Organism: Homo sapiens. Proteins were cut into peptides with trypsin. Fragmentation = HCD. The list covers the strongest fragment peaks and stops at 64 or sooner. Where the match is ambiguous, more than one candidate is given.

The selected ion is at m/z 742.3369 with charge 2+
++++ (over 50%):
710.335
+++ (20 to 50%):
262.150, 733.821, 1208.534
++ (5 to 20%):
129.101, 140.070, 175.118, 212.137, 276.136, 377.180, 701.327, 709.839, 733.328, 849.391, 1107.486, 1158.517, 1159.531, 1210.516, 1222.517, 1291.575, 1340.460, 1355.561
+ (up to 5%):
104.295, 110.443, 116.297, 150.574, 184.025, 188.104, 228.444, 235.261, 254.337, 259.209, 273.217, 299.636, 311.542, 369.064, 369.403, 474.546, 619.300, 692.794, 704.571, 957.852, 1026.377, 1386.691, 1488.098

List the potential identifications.
KM(ox)TGSNTEEIDSR (confidence 99%)

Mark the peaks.
175.118 is y1, 212.137 is b2-CH4SO, 262.150 is y2, 276.136 is b2, 377.180 is b3, 619.300 is y5, 710.335 is p-CH4SO²⁺, 733.328 is p-H2O²⁺, 733.821 is p-NH3²⁺, 849.391 is y7, 1107.486 is b10, 1158.517 is b11-CH4SO, 1208.534 is y11, 1222.517 is b11, 1291.575 is y12-CH4SO, 1355.561 is y12

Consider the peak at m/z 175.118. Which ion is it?
m/z 175.118 is due to y1, that is, the last residue (R), charge 1+.

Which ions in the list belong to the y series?
y1, y2, y5, y7, y11 and y12.

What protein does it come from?
Oxidation resistance protein 1 (OXR1, Q8N573), residues 303 to 315.

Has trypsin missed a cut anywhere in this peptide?
Yes: after K1 (1 in all).